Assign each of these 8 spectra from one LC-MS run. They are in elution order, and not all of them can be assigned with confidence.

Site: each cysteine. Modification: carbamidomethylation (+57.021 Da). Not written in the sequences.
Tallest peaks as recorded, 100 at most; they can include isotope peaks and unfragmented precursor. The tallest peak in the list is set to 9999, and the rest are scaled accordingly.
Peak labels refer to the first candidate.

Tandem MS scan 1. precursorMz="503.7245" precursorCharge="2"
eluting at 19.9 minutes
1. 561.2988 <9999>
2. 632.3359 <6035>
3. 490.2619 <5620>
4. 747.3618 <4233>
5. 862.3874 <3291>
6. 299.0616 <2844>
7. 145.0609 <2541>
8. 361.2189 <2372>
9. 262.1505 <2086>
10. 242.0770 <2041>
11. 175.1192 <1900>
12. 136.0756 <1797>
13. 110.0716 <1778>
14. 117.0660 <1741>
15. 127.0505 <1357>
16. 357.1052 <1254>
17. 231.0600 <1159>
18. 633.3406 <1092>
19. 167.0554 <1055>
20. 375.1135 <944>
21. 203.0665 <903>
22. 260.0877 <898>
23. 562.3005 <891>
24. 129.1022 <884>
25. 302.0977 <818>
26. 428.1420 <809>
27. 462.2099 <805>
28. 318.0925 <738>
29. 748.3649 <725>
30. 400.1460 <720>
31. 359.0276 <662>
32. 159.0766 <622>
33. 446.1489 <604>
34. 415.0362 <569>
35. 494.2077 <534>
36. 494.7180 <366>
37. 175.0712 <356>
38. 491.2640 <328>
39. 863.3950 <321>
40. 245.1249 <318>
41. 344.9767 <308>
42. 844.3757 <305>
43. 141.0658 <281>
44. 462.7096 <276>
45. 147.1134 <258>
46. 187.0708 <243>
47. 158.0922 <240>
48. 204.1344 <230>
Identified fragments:
y1+ +R: 175.1192
y2+ +S: 262.1505
y3+ +V: 361.2189
y4+ +E: 490.2619
y5+ +A: 561.2988
y6+ +A: 632.3359
y7+ +D: 747.3618
y8+ +D: 862.3874
b2+ +GS: 145.0609
b3+ +D: 260.0877
b4+ +D: 375.1135
b5+ +A: 446.1489
y1-NH3+: 158.0922
y2-NH3+: 245.1249
y8-H2O+: 844.3757
b2-H2O+: 127.0505
b3-H2O+: 242.0770
b4-H2O+: 357.1052
b5-H2O+: 428.1420
a2+: 117.0660
precursor-H2O++: 494.7180
int(DA-CO): 159.0766
int(SD-CO): 175.0712
int(DA): 187.0708
int(SD): 203.0665
int(DD): 231.0600
int(DDA): 302.0977
int(SDD): 318.0925
y4+ isotope: 491.2640
y5+ isotope: 562.3005
y6+ isotope: 633.3406
y7+ isotope: 748.3649
y8+ isotope: 863.3950
Top hit: GSDDAAEVSR
Probability correct: 0.99
Next best: n/a
Molecular formula: C38H63N13O19 | Precursor mass error: -1.9 ppm | Precursor neutral mass: 1005.434 Da | Stretches of unproven order: G1-S2

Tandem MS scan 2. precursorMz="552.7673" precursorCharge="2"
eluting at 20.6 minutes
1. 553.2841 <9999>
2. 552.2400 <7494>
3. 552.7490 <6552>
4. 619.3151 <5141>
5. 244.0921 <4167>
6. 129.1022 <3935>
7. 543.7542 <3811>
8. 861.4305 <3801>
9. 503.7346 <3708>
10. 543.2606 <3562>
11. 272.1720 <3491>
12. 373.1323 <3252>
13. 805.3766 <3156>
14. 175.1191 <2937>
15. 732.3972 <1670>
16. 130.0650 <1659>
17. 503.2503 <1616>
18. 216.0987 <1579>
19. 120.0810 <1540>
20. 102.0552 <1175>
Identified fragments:
y1+ +R: 175.1191
y6+: 619.3151
y7+ +I: 732.3972
y8+ +E: 861.4305
b2+ +NE: 244.0921
b3+ +E: 373.1323
a2+: 216.0987
precursor-H2O++: 543.7542
E immonium: 102.0552
Top hit: NEEITSGAQR
Probability correct: 0.90
Next best: n/a
Molecular formula: C43H73N15O19 | Precursor mass error: -0.6 ppm | Precursor neutral mass: 1103.520 Da | Stretches of unproven order: N1-E2, T5-Q9

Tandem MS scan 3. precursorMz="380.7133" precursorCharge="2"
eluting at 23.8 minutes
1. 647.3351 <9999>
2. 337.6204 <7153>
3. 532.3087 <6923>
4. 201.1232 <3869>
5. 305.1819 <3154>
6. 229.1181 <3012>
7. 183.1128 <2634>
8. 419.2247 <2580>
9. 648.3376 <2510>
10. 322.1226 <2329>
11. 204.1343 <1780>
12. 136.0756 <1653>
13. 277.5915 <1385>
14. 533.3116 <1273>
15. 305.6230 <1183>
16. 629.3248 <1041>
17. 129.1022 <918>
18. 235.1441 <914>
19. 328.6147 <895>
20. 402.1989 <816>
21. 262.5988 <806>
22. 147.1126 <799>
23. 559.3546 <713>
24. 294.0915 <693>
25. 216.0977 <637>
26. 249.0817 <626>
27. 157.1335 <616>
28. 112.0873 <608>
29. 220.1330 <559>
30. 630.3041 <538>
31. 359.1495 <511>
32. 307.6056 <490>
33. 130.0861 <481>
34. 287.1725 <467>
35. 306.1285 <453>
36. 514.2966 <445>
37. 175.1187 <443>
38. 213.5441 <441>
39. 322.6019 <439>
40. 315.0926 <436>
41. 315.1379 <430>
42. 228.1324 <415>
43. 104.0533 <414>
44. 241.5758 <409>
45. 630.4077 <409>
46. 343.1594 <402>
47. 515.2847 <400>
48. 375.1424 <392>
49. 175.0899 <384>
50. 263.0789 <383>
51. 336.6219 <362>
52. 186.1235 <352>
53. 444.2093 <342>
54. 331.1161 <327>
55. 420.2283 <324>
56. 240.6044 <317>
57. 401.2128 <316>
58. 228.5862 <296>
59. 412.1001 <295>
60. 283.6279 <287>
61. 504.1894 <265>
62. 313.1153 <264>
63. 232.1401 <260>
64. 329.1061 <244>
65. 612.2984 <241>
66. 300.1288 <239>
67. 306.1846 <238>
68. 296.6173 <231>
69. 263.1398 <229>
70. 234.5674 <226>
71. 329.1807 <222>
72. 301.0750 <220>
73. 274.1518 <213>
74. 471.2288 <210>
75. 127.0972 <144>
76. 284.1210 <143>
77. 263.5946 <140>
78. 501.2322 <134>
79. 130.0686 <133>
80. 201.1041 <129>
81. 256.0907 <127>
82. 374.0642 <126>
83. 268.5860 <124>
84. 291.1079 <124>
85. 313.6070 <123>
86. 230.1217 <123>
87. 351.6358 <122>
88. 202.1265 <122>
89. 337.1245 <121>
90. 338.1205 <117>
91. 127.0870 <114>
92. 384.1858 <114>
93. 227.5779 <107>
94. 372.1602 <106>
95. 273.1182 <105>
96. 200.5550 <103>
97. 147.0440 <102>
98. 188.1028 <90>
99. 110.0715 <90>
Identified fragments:
y1+ +K: 147.1126
y2+ +G: 204.1343
y3+ +T: 305.1819
y4+ +N: 419.2247
y5+ +L: 532.3087
y6+ +D: 647.3351
b2+ +LD: 229.1181
y1-H2O+: 129.1022
y1-NH3+: 130.0861
y2-H2O+: 186.1235
y3-H2O+: 287.1725
y4-H2O+: 401.2128
y4-NH3+: 402.1989
y5-H2O+: 514.2966
y5-NH3+: 515.2847
y6-H2O+: 629.3248
y6-NH3+: 630.3041
a2+: 201.1232
int(NT-CO): 188.1028
int(NT): 216.0977
int(LN): 228.1324
int(NTG): 273.1182
int(LNT): 329.1807
int(DLN): 343.1594
int(DLNT): 444.2093
a2+ isotope: 202.1265
b2+ isotope: 230.1217
y3+ isotope: 306.1846
y4+ isotope: 420.2283
y5+ isotope: 533.3116
y6+ isotope: 648.3376
Top hit: LDLNTGK
Probability correct: 0.99
Next best: n/a
Molecular formula: C32H57N9O12 | Precursor mass error: -0.8 ppm | Precursor neutral mass: 759.412 Da | Stretches of unproven order: none

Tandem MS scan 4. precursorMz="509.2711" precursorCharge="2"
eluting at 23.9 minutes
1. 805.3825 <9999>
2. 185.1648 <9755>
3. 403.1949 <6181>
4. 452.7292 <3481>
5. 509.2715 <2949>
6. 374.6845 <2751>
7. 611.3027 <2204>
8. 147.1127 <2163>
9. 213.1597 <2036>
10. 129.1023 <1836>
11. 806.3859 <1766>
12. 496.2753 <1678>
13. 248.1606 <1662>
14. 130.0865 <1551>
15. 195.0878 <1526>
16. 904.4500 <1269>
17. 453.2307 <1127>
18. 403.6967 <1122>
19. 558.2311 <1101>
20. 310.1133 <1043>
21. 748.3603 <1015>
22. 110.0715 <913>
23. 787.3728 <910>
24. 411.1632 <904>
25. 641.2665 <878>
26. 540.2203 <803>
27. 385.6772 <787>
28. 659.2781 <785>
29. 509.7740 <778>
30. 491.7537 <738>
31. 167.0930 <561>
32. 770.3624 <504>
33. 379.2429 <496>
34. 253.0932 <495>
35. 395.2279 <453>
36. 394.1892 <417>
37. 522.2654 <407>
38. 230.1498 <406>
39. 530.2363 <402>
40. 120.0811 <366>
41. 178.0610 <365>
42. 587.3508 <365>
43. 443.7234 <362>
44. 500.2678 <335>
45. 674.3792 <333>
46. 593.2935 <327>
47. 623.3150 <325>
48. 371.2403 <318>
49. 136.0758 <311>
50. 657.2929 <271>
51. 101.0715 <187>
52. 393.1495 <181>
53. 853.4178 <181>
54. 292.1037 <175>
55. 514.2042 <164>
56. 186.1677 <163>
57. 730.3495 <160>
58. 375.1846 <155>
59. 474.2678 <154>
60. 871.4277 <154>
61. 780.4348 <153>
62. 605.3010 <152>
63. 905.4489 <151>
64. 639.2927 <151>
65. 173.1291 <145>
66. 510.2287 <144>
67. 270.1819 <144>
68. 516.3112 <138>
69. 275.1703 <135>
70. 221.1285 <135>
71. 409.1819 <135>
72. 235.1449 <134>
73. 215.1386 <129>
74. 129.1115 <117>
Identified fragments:
y1+ +K: 147.1127
y6+: 748.3603
y6++: 374.6845
y7+ +G: 805.3825
y7++: 403.1949
b2+ +VL: 213.1597
b3+ +G: 270.1819
b8+: 871.4277
y1-H2O+: 129.1023
y1-NH3+: 130.0865
y6-H2O+: 730.3495
y7-H2O+: 787.3728
y7-H2O++: 394.1892
b8-H2O+: 853.4178
a2+: 185.1648
precursor-H2O++: 500.2678
precursor++: 509.2715
H immonium: 110.0715
F immonium: 120.0811
a2+ isotope: 186.1677
y6++ isotope: 375.1846
y7++ isotope: 403.6967
precursor++ isotope: 509.7740
y7+ isotope: 806.3859
Top hit: VLGEHFTSK
Probability correct: 0.45
Next best: VLGHEFTSK - 0.15; LVGEHFTSK - 0.05
Precursor neutral mass: 1016.528 Da

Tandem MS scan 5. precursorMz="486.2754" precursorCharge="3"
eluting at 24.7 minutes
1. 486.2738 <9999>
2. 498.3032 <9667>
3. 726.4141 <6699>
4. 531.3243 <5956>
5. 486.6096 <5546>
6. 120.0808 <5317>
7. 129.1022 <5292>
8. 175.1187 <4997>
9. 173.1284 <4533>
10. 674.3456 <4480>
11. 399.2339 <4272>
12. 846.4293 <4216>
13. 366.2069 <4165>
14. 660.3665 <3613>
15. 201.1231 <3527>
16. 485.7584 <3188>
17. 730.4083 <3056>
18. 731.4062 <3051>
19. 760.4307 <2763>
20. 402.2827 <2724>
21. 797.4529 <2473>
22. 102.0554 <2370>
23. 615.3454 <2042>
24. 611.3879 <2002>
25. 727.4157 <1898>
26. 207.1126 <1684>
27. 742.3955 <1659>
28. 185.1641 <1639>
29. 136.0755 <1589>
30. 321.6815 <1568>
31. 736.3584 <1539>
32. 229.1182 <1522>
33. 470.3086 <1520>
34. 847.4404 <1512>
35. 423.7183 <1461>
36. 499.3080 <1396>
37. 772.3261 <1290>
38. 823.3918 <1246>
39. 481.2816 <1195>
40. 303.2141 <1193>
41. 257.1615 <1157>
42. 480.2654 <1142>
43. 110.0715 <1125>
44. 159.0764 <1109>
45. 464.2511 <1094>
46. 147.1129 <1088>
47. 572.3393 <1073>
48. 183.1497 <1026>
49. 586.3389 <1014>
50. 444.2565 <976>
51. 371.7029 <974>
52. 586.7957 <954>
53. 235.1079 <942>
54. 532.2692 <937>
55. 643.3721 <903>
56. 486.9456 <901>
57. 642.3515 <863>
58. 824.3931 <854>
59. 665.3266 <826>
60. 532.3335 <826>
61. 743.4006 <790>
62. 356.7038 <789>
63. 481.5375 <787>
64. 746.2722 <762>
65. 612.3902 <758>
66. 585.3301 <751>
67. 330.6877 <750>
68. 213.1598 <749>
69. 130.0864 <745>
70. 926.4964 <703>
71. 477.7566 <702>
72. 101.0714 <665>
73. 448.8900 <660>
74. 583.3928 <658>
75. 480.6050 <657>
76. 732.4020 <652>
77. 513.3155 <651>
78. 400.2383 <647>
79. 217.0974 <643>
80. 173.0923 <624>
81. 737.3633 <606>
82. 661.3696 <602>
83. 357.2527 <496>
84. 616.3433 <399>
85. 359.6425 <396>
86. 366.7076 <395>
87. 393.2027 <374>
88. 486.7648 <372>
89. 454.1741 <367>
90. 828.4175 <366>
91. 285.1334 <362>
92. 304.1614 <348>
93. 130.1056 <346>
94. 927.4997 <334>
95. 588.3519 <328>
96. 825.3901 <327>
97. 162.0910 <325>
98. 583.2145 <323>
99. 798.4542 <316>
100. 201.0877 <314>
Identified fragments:
y1+ +R: 175.1187
y2+ +K: 303.2141
y3+ +V: 402.2827
y4+ +E: 531.3243
y5+ +E: 660.3665
y5++: 330.6877
y6++ +A: 366.2069
y7+ +D: 846.4293
y7++: 423.7183
y8++ +I: 480.2654
b3+ +RLE: 399.2339
b4+ +V: 498.3032
b5+ +I: 611.3879
b6+ +D: 726.4141
b7+ +A: 797.4529
b8+ +E: 926.4964
y4-H2O+: 513.3155
y4-H2O++: 257.1615
y5-H2O+: 642.3515
y5-H2O++: 321.6815
y7-H2O+: 828.4175
b4-NH3+: 481.2816
a4+: 470.3086
a5+: 583.3928
precursor+++: 486.2738
int(AE-CO): 173.0923
int(VI-CO): 185.1641
int(AE): 201.0877
int(EV-CO): 201.1231
int(VI): 213.1598
int(EV): 229.1182
E immonium: 102.0554
y6++ isotope: 366.7076
b3+ isotope: 400.2383
precursor+++ isotope: 486.6096
precursor+++ 2nd isotope: 486.9456
b4+ isotope: 499.3080
b5+ isotope: 612.3902
y5+ isotope: 661.3696
b6+ isotope: 727.4157
b7+ isotope: 798.4542
y7+ isotope: 847.4404
b8+ isotope: 927.4997
Top hit: RLEVIDAEEVKR
Probability correct: 0.99
Next best: n/a
Molecular formula: C62H109N19O21 | Precursor mass error: -0.1 ppm | Precursor neutral mass: 1455.804 Da | Stretches of unproven order: R1-E3

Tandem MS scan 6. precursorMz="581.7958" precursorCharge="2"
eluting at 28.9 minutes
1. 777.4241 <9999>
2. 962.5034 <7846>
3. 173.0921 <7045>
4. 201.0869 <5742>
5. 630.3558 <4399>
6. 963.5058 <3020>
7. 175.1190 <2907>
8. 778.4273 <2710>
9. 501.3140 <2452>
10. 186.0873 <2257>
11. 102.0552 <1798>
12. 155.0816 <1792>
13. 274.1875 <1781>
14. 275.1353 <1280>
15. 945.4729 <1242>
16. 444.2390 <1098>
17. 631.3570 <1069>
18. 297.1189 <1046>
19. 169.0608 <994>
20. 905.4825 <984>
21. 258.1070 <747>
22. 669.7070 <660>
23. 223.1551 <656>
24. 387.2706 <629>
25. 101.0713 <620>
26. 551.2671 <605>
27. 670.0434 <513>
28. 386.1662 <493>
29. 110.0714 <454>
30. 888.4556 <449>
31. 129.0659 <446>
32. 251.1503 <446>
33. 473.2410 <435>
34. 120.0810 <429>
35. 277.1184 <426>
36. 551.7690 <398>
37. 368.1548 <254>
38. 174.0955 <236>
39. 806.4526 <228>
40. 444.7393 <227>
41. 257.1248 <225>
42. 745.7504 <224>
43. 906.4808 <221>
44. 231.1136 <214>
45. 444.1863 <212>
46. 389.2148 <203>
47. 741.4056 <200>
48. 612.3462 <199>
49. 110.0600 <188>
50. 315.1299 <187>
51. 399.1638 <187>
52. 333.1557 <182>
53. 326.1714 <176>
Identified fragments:
y1+ +R: 175.1190
y2+ +V: 274.1875
y3+ +I: 387.2706
y4+ +N: 501.3140
y5+ +E: 630.3558
y6+ +F: 777.4241
y6++: 389.2148
y7+ +Q: 905.4825
y8+ +G: 962.5034
b2+ +AE: 201.0869
b3+ +G: 258.1070
b4+ +Q: 386.1662
y5-H2O+: 612.3462
y7-NH3+: 888.4556
y7-H2O++: 444.2390
y8-NH3+: 945.4729
y8-NH3++: 473.2410
b4-H2O+: 368.1548
a2+: 173.0921
int(GQ): 186.0873
int(FE): 277.1184
int(EGQ-H2O): 297.1189
int(EGQ): 315.1299
int(GQF): 333.1557
Q immonium: 101.0713
E immonium: 102.0552
F immonium: 120.0810
a2+ isotope: 174.0955
y7-H2O++ isotope: 444.7393
y5+ isotope: 631.3570
y6+ isotope: 778.4273
y7+ isotope: 906.4808
y8+ isotope: 963.5058
Top hit: AEGQFENIVR
Probability correct: 0.99
Next best: n/a
Molecular formula: C50H79N15O17 | Precursor mass error: -0.7 ppm | Precursor neutral mass: 1161.577 Da | Stretches of unproven order: A1-E2

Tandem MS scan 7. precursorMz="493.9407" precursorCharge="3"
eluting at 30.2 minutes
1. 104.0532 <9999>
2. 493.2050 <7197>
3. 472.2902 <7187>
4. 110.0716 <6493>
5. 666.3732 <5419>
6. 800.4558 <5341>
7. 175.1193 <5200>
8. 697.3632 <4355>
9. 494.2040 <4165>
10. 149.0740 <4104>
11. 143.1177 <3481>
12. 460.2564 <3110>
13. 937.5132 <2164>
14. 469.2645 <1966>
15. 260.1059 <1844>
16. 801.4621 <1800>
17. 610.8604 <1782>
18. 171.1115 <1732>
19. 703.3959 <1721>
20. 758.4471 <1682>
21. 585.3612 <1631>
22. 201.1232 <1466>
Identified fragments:
y1+ +R: 175.1193
y4+ +PSL: 472.2902
y7+ +SLQ: 800.4558
y8+ +H: 937.5132
y8++: 469.2645
y11++ +GII: 610.8604
b2+ +MQ: 260.1059
y8-H2O++: 460.2564
y12-NH3++: 666.3732
int(GI-CO): 143.1177
int(GI): 171.1115
int(SL): 201.1232
M immonium: 104.0532
H immonium: 110.0716
y7+ isotope: 801.4621
Top hit: MQGIIHSLQPSLR
Probability correct: 0.90
Next best: n/a
Molecular formula: C64H110N20O18S | Precursor mass error: -1.7 ppm | Precursor neutral mass: 1478.800 Da | Stretches of unproven order: M1-Q2, G3-I5, S7-Q9, P10-L12

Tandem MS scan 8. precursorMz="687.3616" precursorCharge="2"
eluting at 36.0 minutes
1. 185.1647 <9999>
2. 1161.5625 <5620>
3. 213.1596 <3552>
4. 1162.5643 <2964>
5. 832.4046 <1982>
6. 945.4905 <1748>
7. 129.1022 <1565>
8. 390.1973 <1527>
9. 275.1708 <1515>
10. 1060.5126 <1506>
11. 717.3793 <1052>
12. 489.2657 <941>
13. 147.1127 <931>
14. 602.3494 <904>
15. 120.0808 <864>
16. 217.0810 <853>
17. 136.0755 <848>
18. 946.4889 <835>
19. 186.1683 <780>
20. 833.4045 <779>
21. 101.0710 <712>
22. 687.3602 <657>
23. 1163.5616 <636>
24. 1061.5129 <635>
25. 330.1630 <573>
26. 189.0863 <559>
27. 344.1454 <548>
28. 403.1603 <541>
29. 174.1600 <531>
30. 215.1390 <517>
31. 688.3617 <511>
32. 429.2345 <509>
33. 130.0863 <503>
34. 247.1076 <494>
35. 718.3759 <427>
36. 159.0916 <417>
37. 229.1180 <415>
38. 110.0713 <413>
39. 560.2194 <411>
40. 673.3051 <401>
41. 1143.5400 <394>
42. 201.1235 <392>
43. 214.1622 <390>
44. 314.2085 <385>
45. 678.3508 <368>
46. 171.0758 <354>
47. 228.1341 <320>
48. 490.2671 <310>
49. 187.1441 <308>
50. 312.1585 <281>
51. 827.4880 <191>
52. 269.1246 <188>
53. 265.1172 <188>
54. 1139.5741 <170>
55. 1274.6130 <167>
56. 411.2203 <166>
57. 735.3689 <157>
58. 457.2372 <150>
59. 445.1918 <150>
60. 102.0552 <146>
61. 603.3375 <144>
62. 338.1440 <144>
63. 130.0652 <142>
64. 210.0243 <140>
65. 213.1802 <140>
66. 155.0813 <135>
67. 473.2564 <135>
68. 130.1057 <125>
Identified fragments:
y1+ +K: 147.1127
y3+ +GA: 275.1708
y4+ +D: 390.1973
y5+ +V: 489.2657
y6+ +I: 602.3494
y7+ +D: 717.3793
y8+ +D: 832.4046
y9+ +L: 945.4905
y10+ +D: 1060.5126
y11+ +T: 1161.5625
b2+ +VI: 213.1596
b3+ +T: 314.2085
b4+ +D: 429.2345
y1-H2O+: 129.1022
y1-NH3+: 130.0863
y2-NH3+: 201.1235
b4-H2O+: 411.2203
a2+: 185.1647
precursor-H2O++: 678.3508
precursor++: 687.3602
int(IT-CO): 187.1441
int(TD-CO): 189.0863
int(IT): 215.1390
int(TD): 217.0810
int(DL): 229.1180
int(ITD): 330.1630
int(DLD): 344.1454
int(TDLD): 445.1918
y1-H2O+ isotope: 130.1057
a2+ isotope: 186.1683
b2+ isotope: 214.1622
y5+ isotope: 490.2671
y7+ isotope: 718.3759
y8+ isotope: 833.4045
y9+ isotope: 946.4889
y10+ isotope: 1061.5129
y11+ isotope: 1162.5643
y11+ 2nd isotope: 1163.5616
Top hit: VITDLDDIVDGAK
Probability correct: 0.99
Next best: n/a
Molecular formula: C59H100N14O23 | Precursor mass error: +0.1 ppm | Precursor neutral mass: 1372.709 Da | Stretches of unproven order: V1-I2, G11-A12

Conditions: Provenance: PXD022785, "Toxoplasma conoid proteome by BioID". The sample derives from Toxoplasma gondii RH. Proteins were cut into peptides with trypsin. Analysis was carried out on Q Exactive.